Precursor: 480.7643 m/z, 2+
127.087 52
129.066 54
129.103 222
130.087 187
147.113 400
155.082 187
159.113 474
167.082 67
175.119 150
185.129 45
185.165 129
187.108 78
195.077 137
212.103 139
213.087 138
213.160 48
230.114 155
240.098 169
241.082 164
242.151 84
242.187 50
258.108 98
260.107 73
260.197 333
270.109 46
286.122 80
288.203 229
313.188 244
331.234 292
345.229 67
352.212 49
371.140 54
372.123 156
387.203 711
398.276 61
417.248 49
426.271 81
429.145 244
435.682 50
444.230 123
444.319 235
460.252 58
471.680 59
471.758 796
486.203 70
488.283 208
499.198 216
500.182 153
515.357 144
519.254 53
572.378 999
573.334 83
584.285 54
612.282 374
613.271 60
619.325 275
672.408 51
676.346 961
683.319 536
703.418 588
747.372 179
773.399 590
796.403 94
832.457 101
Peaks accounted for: 572.38 y6, 471.76 parent-H2O^2, 703.42 y7, 683.32 b7-H2O, 147.11 y1, 612.28 b6-H2O, 260.20 y2, 331.23 y3, 313.19 internal GALA, 429.15 b4-NH3, 444.32 y4, 129.10 y1-H2O, 499.20 b5-H2O, 130.09 y1-NH3, 240.10 b2-H2O, 241.08 b2-NH3, 372.12 b3-NH3, 230.11 a2, 500.18 b5-NH3, 515.36 y5, 832.46 y8, 258.11 b2, 796.40 b8-H2O, 242.15 internal GAL, 260.11 internal MGA, 613.27 b6-NH3, 371.14 b3-H2O, 129.07 internal GA, 242.19 y2-H2O, 352.21 y7^2, 185.13 internal AL
Suggested sequence: QEMGALALK
P(correct): 99%
Mass error: +3.2 ppm | Explained intensity: 56% | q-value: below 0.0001 | Precursor neutral mass: 959.514 Da | Order taken from the database: none

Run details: The sample material stems from Moorella thermoacetica ATCC 39073. Sample details: strain: ATCC 39073. Protease: trypsin. Spectra from Orbitrap Fusion Lumos, fragmentation method HCD.